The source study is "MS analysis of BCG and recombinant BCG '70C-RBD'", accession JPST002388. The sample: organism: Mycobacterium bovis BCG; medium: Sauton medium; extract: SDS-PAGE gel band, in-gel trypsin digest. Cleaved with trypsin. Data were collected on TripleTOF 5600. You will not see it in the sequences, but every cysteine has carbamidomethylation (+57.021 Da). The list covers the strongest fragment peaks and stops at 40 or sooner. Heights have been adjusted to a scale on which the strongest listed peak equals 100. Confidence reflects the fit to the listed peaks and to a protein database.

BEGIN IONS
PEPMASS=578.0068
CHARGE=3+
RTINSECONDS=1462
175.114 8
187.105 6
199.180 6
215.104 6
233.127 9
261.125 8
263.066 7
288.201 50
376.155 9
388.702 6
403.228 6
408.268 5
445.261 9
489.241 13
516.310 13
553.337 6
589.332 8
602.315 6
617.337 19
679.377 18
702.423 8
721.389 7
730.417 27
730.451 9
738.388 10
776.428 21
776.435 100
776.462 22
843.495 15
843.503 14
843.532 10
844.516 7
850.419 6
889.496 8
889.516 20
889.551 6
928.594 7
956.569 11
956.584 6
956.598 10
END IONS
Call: LIKDM(ox)LILPYLDIR - 99%
PTMs: oxidation on M5; Monoisotopic mass: 1731.0005 Da; Bond coverage: 9 of 13; Stretches of unproven order: L1-M5
Assigned peaks:
m/z 288.20: y2+
m/z 730.42: b6+
m/z 776.43: y6+
m/z 889.52: y7+
m/z 617.34: b5+
m/z 679.38: y5+
m/z 843.50: b7+
m/z 516.31: y4+
m/z 489.24: int DM(ox)LI
m/z 376.16: int DM(ox)L
m/z 445.26: y7++
m/z 702.42: a6+
m/z 589.33: a5+
m/z 175.11: y1+
m/z 844.52: b7+ isotope
m/z 928.59: a8+
m/z 553.34: b5-CH4SO+
m/z 199.18: a2+
m/z 956.58: b8+
m/z 403.23: y3+
m/z 602.32: int PYLDI